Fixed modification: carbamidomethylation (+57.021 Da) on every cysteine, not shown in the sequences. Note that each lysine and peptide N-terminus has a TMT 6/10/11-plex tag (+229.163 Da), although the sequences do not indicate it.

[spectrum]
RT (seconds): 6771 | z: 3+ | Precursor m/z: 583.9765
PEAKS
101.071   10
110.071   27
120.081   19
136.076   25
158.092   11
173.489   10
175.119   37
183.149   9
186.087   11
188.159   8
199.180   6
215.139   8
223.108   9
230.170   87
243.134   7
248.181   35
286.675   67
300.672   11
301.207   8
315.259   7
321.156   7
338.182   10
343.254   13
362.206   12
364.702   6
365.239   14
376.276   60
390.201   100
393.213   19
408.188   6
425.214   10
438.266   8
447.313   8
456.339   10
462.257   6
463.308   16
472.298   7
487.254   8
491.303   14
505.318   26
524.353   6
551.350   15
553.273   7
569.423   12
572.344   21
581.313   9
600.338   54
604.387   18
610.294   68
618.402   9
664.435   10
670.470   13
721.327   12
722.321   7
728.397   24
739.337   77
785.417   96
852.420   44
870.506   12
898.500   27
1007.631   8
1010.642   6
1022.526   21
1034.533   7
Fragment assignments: 101.071 (Imm-Q) | 136.076 (Imm-Y) | 158.092 (y_1-17) | 175.119 (y_1) | 186.087 (int(QG)) | 215.139 (int(IE-28)) | 230.170 (cleaved tag) | 243.134 (int(IE)) | 321.156 (y_2-17) | 338.182 (y_2) | 362.206 (a_1) | 390.201 (b_1) | 408.188 (y_3-17) | 425.214 (y_3) | 487.254 (b_2) | 553.273 (y_4) | 572.344 (a_3) | 600.338 (b_3) | 610.294 (y_5) | 721.327 (y_6-18) | 728.397 (b_4) | 739.337 (y_6) | 785.417 (b_5) | 852.420 (y_7) | 870.506 (a_6) | 898.500 (b_6) | 1022.526 (y_9)
Possible identities:
1. CPIQGLIEGQSYR (high)
Elemental formula: C73[13C]4H125N20[15N]O23S
Precursor error: -0.3 ppm

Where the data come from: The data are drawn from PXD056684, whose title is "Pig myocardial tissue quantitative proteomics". Sampled organism(s): Sus scrofa domesticus. Sample conditions: strain: Large White; material: myocardial tissue. Cleaved with trypsin. Instrument = Orbitrap Fusion; fragmentation = HCD.